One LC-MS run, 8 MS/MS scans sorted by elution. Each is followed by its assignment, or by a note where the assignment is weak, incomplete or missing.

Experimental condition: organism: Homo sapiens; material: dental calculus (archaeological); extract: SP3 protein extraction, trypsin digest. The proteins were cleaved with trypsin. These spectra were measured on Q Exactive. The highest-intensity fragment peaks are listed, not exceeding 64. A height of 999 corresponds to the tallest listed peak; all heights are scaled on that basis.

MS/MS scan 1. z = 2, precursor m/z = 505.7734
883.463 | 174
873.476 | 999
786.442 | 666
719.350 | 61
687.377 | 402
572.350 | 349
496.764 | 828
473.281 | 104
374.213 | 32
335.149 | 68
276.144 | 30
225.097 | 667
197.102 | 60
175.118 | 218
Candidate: HSVDVVAAGR
How sure: 0.99
Elemental formula: C42H71N15O14 | Mass error: +1.7 ppm | Precursor neutral mass: 1009.532 Da | Stretches of unproven order: A7-G9
Fragment ions: y1 (175.118); y4 (374.213); y5 (473.281); y6 (572.350); y7 (687.377); y8 (786.442); y9 (873.476); b2 (225.097); a2 (197.102); prec-H2O²⁺ (496.764)

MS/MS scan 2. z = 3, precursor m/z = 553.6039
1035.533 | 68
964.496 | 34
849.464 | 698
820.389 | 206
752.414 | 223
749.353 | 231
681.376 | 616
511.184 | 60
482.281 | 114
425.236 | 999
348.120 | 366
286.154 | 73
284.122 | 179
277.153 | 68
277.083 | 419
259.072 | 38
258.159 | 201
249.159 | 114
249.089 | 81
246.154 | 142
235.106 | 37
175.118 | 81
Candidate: M[Oxidation]EAYLADPAGAAHVAR
How sure: 0.99
Elemental formula: C71H111N21O23S | Mass error: +1.0 ppm | Precursor neutral mass: 1657.790 Da | Stretches of unproven order: M1-E2, G10-A12, H13-V14
Fragment ions: y1 (175.118); y2 (246.154); y4 (482.281); y7 (681.376); y8 (752.414); y9 (849.464); y9²⁺ (425.236); y10 (964.496); y11 (1035.533); b2 (277.083); b3 (348.120); b4 (511.184); b2-H2O (259.072); b3-CH4SO (284.122); a2 (249.089); internal AY (235.106); internal YL-CO (249.159); internal YL (277.153)

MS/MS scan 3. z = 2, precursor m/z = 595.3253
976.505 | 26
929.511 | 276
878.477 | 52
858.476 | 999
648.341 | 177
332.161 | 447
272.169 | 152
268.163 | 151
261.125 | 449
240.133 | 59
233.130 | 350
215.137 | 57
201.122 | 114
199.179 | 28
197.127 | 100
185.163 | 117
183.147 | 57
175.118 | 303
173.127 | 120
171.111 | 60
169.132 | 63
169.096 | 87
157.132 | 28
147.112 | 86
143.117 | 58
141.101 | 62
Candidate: unassigned
Precursor neutral mass: 1188.636 Da

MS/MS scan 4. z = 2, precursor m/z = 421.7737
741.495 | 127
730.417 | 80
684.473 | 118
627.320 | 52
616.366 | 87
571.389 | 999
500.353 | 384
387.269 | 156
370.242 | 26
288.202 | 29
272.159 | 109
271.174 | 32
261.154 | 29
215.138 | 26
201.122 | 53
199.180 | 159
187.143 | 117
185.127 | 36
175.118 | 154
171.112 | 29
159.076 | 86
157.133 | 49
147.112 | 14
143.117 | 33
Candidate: TGLALVLR
How sure: 0.90
Elemental formula: C38H71N11O10 | Mass error: -6.7 ppm | Precursor neutral mass: 841.533 Da | Stretches of unproven order: none
Fragment ions: y1 (175.118); y2 (288.202); y3 (387.269); y4 (500.353); y5 (571.389); y6 (684.473); y7 (741.495); b2 (159.076); b3 (272.159); y2-NH3 (271.174); y3-NH3 (370.242); internal GL-CO (143.117); internal LA-CO (157.133); internal GL (171.112); internal LA (185.127)

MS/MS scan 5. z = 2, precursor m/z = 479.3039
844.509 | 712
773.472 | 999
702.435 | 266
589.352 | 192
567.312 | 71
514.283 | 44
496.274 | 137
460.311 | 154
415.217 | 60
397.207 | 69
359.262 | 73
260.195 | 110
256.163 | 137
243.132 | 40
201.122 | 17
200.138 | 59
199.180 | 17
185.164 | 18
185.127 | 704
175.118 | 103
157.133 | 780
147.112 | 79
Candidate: LAAIITDLK
How sure: 0.95
Elemental formula: C44H80N10O13 | Mass error: +2.7 ppm | Precursor neutral mass: 956.593 Da | Stretches of unproven order: I5-D7
Fragment ions: y1 (147.112); y2 (260.195); y5 (589.352); y6 (702.435); y7 (773.472); y8 (844.509); b2 (185.127); b3 (256.163); a2 (157.133)

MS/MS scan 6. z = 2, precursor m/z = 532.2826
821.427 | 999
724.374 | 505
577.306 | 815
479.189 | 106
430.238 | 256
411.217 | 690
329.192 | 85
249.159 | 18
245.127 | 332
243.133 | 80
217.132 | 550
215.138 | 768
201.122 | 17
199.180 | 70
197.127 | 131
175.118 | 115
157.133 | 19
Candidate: EIPFFTGPR
How sure: 0.98
Elemental formula: C51H74N12O13 | Mass error: +0.8 ppm | Precursor neutral mass: 1062.551 Da | Stretches of unproven order: E1-I2, G7-P8
Fragment ions: y1 (175.118); y3 (329.192); y4 (430.238); y5 (577.306); y6 (724.374); y7 (821.427); y7²⁺ (411.217); b2 (243.133); a2 (215.138); internal PF-CO (217.132); internal PF (245.127)

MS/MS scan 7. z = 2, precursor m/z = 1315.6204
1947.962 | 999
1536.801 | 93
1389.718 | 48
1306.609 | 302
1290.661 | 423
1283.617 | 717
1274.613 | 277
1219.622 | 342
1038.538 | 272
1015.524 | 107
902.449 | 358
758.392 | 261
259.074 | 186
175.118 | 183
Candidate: EM[Oxidation]YDKPANEFVAGFIGSPAMNLGR
How sure: 0.90
Elemental formula: C116H176N30O36S2 | Mass error: -1.6 ppm | Precursor neutral mass: 2629.226 Da | Stretches of unproven order: E1-D4, P6-E9, G13-F14, G16-S17, P18-G23
Fragment ions: y1 (175.118); y7 (758.392); y9 (902.449); y10 (1015.524); y12 (1219.622); y13 (1290.661); y14 (1389.718); y15 (1536.801); y19 (1947.962); y20²⁺ (1038.538); b2-H2O (259.074); prec-CH4SO²⁺ (1283.617); prec-H2O²⁺ (1306.609)

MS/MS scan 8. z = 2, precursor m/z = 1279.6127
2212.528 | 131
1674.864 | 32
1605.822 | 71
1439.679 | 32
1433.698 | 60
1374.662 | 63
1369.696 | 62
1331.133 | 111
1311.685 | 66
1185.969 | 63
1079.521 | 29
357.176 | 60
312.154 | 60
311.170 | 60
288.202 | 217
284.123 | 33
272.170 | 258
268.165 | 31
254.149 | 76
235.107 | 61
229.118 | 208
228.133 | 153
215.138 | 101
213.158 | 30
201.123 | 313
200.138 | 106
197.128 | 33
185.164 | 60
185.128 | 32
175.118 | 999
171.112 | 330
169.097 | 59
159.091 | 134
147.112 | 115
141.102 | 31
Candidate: unidentified
Precursor neutral mass: 2557.211 Da